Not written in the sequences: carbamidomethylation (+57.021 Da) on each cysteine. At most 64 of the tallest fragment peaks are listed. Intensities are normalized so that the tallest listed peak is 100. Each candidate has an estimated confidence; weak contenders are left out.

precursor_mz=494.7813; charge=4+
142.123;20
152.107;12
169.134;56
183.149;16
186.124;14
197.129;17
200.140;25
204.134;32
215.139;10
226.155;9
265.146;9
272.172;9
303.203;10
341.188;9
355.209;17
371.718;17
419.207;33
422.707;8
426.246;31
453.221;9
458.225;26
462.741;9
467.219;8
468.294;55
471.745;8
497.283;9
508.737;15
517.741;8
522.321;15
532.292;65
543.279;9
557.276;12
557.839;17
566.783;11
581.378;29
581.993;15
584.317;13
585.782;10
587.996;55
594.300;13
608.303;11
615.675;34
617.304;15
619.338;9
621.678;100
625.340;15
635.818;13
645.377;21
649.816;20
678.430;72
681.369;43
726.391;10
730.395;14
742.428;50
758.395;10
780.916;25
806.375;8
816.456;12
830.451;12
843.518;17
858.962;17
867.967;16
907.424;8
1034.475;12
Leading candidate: LTNDRYVASLAARNKVGK
Match probability: 0.90
Chemical formula: C85H146N28O26
Theoretical neutral mass: 1975.0963 Da
Mass error: -0.1 ppm
Backbone bonds with an ion: 7 of 17
Protein match: Interleukin-6 receptor subunit beta (Il6st, Q00560)
Residues: 389-406
Measured neutral mass: 1975.096 Da
Stretches of unproven order: N3-V7, S9-L10, A11-K15, G17-K18
Peak annotations:
* 152.107 = y3^2
* 186.124 = y2-18
* 197.129 = b2-18
* 204.134 = y2
* 215.139 = b2
* 303.203 = y3
* 522.321 = y10^2
* 557.839 = y11^2
* 587.996 = y16^3
* 621.678 = y17^3
* 843.518 = y8

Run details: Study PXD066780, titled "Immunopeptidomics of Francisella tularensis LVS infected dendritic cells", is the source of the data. Keep in mind that nobody digested this sample with a protease before measuring it. MS/MS acquired on Q Exactive.